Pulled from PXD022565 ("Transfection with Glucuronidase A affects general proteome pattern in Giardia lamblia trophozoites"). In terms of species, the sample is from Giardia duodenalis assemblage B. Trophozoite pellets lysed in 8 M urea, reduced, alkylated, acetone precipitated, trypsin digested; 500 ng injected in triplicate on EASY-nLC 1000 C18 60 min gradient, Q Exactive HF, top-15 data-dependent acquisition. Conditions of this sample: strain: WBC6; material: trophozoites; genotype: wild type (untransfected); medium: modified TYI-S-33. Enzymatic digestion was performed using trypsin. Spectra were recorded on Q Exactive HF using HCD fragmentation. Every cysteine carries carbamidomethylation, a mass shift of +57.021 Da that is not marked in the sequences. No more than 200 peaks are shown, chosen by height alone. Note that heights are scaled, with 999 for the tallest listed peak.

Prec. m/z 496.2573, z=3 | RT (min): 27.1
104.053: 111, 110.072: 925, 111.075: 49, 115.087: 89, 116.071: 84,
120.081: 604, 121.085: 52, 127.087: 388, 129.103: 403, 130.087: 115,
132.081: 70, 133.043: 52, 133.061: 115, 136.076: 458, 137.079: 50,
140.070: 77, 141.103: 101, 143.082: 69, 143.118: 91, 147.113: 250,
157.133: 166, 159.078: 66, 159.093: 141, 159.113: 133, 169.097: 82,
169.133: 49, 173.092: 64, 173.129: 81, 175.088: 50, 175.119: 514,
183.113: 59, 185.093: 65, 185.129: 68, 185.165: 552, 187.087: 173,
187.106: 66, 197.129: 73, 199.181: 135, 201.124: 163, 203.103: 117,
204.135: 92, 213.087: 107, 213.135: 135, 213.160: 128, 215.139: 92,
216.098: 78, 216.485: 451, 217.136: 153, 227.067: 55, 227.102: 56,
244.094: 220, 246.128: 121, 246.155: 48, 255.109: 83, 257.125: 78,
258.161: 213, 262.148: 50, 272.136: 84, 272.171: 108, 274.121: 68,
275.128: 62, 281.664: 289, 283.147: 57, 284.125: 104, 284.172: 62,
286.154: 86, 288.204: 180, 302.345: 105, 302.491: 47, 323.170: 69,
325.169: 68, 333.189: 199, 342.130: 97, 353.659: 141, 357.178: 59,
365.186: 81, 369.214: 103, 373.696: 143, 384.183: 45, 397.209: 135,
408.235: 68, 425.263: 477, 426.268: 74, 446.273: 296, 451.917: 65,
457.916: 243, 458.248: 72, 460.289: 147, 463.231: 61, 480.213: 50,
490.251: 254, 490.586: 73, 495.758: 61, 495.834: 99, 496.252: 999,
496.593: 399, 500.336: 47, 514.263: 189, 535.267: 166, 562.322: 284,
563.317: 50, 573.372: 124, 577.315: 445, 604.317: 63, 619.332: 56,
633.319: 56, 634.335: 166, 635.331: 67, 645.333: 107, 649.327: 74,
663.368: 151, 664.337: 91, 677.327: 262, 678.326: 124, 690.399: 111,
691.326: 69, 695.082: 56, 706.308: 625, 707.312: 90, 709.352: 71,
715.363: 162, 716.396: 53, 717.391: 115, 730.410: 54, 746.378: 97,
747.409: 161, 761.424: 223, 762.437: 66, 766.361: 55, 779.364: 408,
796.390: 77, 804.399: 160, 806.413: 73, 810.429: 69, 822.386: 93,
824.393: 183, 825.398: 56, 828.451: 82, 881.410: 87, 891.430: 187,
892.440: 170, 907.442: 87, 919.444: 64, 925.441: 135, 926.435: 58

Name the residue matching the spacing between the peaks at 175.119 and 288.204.
With a residue mass of 113.084, leucine or isoleucine (L/I) matches the gap of 113.085.

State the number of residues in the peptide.
Residues: 11.

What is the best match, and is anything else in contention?
DRIEYFTHHIR
Confidence in the match: firm

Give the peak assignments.
110.072 [Imm-H], 111.075 [Imm-H+i], 120.081 [Imm-F], 121.085 [Imm-F+i], 136.076 [Imm-Y], 137.079 [Imm-Y+i], 175.119 [y1], 213.135 [y3²⁺], 255.109 [b2-NH3], 272.136 [b2], 281.664 [y4²⁺], 288.204 [y2], 397.209 [y6-NH3²⁺], 408.235 [y3-NH3], 425.263 [y3], 426.268 [y3+i], 457.916 [y10³⁺], 458.248 [y10³⁺+i], 490.251 [precursor-H2O³⁺], 490.586 [precursor-H2O³⁺+i], 514.263 [b4], 562.322 [y4], 649.327 [a5], 663.368 [y5], 677.327 [b5], 678.326 [b5+i], 824.393 [b6], 825.398 [b6+i], 925.441 [b7]